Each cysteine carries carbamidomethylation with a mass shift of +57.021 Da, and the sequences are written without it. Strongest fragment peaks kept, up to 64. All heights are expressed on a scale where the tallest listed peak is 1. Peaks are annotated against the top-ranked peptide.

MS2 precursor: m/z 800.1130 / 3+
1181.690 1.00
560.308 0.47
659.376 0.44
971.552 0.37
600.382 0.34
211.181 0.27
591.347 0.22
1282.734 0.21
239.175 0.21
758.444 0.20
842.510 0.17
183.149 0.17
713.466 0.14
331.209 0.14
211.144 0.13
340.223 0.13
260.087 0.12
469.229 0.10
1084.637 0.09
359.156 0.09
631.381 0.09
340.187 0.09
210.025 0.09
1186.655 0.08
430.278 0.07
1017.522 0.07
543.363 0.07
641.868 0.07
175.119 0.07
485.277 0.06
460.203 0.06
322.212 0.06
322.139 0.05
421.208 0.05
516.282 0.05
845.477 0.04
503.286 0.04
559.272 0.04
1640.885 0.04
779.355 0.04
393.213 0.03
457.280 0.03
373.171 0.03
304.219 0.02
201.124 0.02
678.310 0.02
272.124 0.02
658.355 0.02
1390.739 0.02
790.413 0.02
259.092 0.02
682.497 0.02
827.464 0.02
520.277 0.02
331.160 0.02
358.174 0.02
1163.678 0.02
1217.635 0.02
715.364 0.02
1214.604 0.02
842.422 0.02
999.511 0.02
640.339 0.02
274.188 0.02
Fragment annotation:
175.119 y1
274.188 y2
331.209 y3
430.278 y4
543.363 y5
600.382 y6
713.466 y7
842.510 y8
971.552 y9
1084.637 y10
1181.690 y11
591.347 y11++
1282.734 y12
641.868 y12++
1640.885 y16
239.175 b2
340.223 b3
503.286 b4
560.308 b5
659.376 b6
758.444 b7
845.477 b8
1017.522 b10
1217.635 b12
1163.678 y11-H2O
322.212 b3-H2O
485.277 b4-H2O
827.464 b8-H2O
999.511 b10-H2O
211.181 a2
631.381 a6
183.149 internal-PI-CO
201.124 internal-VT
211.144 internal-PI
259.092 internal-EE
260.087 internal-SGD
272.124 internal-GDV
322.139 internal-TYG
340.187 internal-PIE
359.156 internal-VSGD
373.171 internal-GDVT
421.208 internal-VTYG
469.229 internal-PIEE
Suggested sequence: (+26)-LVTYGVVSGDVTPIEEIGLVGVR (prob. 90%)
Modified residues: an acetaldehyde adduct on the N-terminus; Precursor mass error: +0.7 ppm; Matched intensity: 90%; Cleavages seen: 20 of 22; Protein match: Allophycocyanin alpha chain (apcA, Q01951); Residues: 91-113; Order not fixed by the main ion series: L1-V2, G9-D10

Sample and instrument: The sample analysed here came from Synechocystis sp. PCC 6803 substr. GT-I. Recorded for this sample: strain: PCC 6803 substrain GT-I; material: cells; medium: BG-11; setting: turbidostat photobioreactor, artificial day-night light regime, 7% CO2. The proteins had been digested by trypsin. Measured on Q Exactive HF (HCD).